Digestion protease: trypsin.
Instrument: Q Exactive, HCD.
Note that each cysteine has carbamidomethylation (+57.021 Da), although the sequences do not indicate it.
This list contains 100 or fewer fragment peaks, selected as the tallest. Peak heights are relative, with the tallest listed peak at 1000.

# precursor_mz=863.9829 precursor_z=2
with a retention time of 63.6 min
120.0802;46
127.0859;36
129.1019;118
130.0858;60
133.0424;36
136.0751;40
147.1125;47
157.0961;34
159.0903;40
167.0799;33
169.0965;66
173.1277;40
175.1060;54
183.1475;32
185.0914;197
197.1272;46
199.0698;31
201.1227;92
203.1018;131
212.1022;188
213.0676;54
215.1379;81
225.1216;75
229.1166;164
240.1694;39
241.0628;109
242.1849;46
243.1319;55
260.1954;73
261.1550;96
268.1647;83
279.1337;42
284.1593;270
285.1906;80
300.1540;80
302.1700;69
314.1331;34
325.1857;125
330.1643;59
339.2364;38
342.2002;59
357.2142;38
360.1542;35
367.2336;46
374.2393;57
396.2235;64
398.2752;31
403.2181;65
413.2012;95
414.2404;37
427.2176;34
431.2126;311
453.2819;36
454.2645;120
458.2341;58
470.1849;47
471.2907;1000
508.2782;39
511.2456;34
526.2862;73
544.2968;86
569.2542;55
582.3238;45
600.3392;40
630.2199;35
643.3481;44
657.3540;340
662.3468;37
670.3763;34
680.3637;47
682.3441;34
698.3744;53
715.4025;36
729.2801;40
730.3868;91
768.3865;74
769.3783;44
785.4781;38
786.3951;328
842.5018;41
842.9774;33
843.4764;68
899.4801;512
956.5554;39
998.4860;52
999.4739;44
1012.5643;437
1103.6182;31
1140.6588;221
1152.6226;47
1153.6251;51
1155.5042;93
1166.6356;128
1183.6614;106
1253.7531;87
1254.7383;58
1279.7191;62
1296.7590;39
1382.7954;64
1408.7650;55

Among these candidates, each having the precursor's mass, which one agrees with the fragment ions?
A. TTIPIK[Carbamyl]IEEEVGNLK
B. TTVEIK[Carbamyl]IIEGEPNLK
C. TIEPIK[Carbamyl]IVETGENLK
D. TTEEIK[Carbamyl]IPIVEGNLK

Chosen: B (TTVEIK[Carbamyl]IIEGEPNLK). A count of matched b and y ions gives 4 for A, 16 for B, 4 for C and 4 for D.

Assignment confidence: probable
Marked peaks: y4 471.2907 | y8 899.4801 | y9 1012.5643 | y6 657.3540 | y7 786.3951 | b4 431.2126 | b3-H2O 284.1593 | b2-H2O 185.0914 | internal PN 212.1022 | internal VE 229.1166 | b2 203.1018 | y10-NH3 1166.6356 | internal PNL 325.1857 | y4-NH3 454.2645 | y1-H2O 129.1019 | y10 1183.6614 | b4-H2O 413.2012 | internal TV 201.1227 | b5 544.2968 | internal EI-CO 215.1379 | internal IK[Carbamyl] 285.1906 | internal IEG 300.1540 | internal EI-H2O 225.1216 | y7-H2O 768.3865 | y2 260.1954 | b5-H2O 526.2862 | b3 302.1700 | a4 403.2181 | y11-NH3 1279.7191 | y1-NH3 130.0858 | internal VEI 342.2002 | internal TVE 330.1643 | y3 374.2393 | internal EI 243.1319 | y12-NH3 1408.7650 | a2 175.1060 | b6-NH3 698.3744 | y1 147.1125 | y2-H2O 242.1849 | y5-H2O 582.3238 | y5 600.3392 | internal TV-CO 173.1277 | y11 1296.7590 | y3-NH3 357.2142 | b6 715.4025 | y4-H2O 453.2819 | internal IK[Carbamyl]I 398.2752